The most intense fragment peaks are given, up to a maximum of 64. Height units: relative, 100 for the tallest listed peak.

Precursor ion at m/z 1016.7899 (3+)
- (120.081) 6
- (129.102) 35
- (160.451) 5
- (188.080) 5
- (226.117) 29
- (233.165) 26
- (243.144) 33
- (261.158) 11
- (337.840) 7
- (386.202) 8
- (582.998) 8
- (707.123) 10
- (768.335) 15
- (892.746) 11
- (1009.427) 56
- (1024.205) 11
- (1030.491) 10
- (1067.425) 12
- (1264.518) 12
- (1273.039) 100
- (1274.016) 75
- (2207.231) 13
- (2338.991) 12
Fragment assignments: imm. F 120.081; y1-H2O+ 129.102; a2+ 233.165; b4-H2O++ 243.144; b2+ 261.158; y6+ 768.335; y17++ 1009.427; y22-NH3++ 1264.518; y22++ 1273.039
Interpretation: LFNKPSIDDSRPMSANEDFDFDTEEK picked at isotope +1 (confidence 60%) or something else (confidence 40%)

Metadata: Species sampled: Homo sapiens. Proteolysis was carried out with trypsin. Peptide fragmentation: HCD.